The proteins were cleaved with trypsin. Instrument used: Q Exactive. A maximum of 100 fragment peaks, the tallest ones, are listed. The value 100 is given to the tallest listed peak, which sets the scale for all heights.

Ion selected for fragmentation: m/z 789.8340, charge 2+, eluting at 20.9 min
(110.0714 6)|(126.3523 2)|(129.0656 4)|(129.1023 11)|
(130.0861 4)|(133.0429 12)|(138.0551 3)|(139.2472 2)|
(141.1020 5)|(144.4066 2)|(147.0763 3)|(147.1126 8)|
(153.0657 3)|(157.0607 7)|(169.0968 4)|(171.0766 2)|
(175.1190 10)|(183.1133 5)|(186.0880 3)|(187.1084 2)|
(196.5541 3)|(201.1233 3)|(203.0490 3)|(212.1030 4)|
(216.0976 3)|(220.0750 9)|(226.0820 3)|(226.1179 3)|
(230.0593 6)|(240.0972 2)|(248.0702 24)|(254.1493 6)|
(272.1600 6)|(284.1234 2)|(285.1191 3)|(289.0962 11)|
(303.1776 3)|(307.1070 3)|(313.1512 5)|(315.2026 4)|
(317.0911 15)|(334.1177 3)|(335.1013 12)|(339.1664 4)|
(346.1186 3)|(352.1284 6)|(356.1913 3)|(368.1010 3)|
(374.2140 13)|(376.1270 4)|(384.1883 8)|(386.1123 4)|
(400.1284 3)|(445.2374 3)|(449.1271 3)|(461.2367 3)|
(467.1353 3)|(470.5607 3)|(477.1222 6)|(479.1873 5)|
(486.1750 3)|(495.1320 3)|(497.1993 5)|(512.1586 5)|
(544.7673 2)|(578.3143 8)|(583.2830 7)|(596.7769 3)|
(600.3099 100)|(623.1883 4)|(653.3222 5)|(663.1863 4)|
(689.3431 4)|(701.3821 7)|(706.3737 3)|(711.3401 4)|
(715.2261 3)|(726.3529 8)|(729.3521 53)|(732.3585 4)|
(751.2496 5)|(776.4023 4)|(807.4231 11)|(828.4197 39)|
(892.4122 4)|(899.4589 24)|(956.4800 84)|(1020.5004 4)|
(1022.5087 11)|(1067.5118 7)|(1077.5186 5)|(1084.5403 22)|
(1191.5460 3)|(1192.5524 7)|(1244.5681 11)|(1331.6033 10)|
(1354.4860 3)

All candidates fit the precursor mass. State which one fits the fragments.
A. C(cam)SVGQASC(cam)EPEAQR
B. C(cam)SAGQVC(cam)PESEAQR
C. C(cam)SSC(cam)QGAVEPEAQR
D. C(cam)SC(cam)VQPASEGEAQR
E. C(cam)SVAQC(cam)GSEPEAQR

C, namely C(cam)SSC(cam)QGAVEPEAQR. Matched b and y ions stand at 7 for A, 6 for B, 16 for C, 5 for D and 7 for E.

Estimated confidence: firm, 99%
Fragment annotation: 175.1190: y1, 303.1776: y2, 374.2140: y3, 600.3099: y5, 729.3521: y6, 828.4197: y7, 899.4589: y8, 956.4800: y9, 1084.5403: y10, 1244.5681: y11, 1331.6033: y12, 248.0702: b2, 335.1013: b3, 495.1320: b4, 623.1883: b5, 751.2496: b7, 583.2830: y5-NH3, 711.3401: y6-H2O, 1067.5118: y10-NH3, 230.0593: b2-H2O, 317.0911: b3-H2O, 477.1222: b4-H2O, 663.1863: b6-NH3, 133.0429: a1, 220.0750: a2, 307.1070: a3, 467.1353: a4, 129.0656: int(GA), 186.0880: int(QG), 289.0962: int(C(cam)Q), 346.1186: int(C(cam)QG), 356.1913: int(QGAV), 376.1270: int(SC(cam)Q)